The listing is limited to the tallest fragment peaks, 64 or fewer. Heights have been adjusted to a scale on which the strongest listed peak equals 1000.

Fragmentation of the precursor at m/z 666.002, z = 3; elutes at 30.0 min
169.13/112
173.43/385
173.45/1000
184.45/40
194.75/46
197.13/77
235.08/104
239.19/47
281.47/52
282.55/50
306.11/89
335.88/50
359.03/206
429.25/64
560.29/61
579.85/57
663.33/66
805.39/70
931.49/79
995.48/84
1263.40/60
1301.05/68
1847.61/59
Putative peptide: M[Oxidation]SAPIFAAPVTGTTLNM[Oxidation]GGK (high, 90%)
Mods: oxidation on M1 and oxidation on M17
Calculated monoisotopic mass: 1994.9805 Da
Matched intensity: 17%
Protein match: L-lactate oxidase (CD630_12630, Q18BC8)
Neutral mass: 1994.984 Da
Order not shown by the fragments: M1-S2, P4-F6, P9-V10, T11-K20
Peak identities:
169.13/112 (n/a)
173.43/385 (n/a)
173.45/1000 (n/a)
184.45/40 (n/a)
194.75/46 (n/a)
197.13/77 (n/a)
235.08/104 (b2)
239.19/47 (n/a)
281.47/52 (n/a)
282.55/50 (n/a)
306.11/89 (b3)
335.88/50 (n/a)
359.03/206 (n/a)
429.25/64 (n/a)
560.29/61 (n/a)
579.85/57 (n/a)
663.33/66 (b6)
805.39/70 (b8)
931.49/79 (y10-CH4SO)
995.48/84 (y10)
1263.40/60 (n/a)
1301.05/68 (n/a)
1847.61/59 (n/a)

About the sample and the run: Sample source (organism): Clostridioides difficile 630. The sample: strain: 630; material: cell lysate; extract: RNA-bait pull-down eluate (streptavidin beads). Protein digestion was performed with trypsin. Mass spectrometer Orbitrap Fusion, fragmentation HCD.